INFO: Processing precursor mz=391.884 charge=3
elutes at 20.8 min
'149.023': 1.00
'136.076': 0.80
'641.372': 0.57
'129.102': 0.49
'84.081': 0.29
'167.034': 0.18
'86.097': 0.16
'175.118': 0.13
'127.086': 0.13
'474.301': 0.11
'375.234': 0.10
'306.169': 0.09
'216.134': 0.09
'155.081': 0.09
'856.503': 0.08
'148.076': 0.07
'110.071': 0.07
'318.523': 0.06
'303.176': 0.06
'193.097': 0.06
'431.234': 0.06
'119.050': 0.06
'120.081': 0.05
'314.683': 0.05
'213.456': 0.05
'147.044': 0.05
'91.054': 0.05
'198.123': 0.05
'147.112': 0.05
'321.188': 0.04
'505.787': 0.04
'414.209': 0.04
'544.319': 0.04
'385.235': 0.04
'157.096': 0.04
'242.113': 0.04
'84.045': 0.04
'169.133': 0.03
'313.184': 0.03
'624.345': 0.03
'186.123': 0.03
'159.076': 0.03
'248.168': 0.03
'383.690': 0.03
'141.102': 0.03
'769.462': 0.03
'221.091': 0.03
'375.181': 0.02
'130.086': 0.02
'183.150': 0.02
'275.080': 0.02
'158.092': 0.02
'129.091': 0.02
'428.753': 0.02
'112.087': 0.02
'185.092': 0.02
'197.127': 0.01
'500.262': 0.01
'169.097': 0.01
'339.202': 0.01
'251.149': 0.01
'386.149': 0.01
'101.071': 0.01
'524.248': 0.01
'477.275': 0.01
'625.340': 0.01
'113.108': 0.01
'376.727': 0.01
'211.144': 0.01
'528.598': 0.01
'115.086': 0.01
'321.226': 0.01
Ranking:
1. YGPSKPLQGAR [99%]
Modifications: none | Chemical formula: C52H84N16O15 | Explained intensity: 46% | Bond coverage: 9 of 10 | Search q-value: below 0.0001 | Observed mass: 1172.630 Da | Stretches of unproven order: G9-A10
Peak labels: 175.12 y1, 303.18 y3, 431.23 y4, 544.32 y5, 641.37 y6, 321.19 y6++, 769.46 y7, 385.24 y7++, 856.50 y8, 428.75 y8++, 477.28 y9++, 318.52 y9+++, 505.79 y10++, 221.09 b2, 500.26 b10++, 158.09 y1-NH3, 414.21 y4-NH3, 624.35 y6-NH3, 376.73 y7-NH3++, 193.10 a2, 242.11 int GPS, 313.18 int PSK, 339.20 int PLQ, 84.05 imm(Q-NH3), 84.08 imm(K-NH3), 86.10 imm(L/I), 101.07 imm(Q), 112.09 imm(R-NH3), 136.08 imm(Y)

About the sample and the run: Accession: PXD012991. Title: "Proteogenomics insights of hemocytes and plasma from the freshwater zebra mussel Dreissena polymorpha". The sample under study is from Dreissena polymorpha. Proteins run briefly into SDS-PAGE, excised as a single band, trypsin digested; peptides analysed by LC-MS/MS on a Q Exactive HF. Digestion protease: trypsin.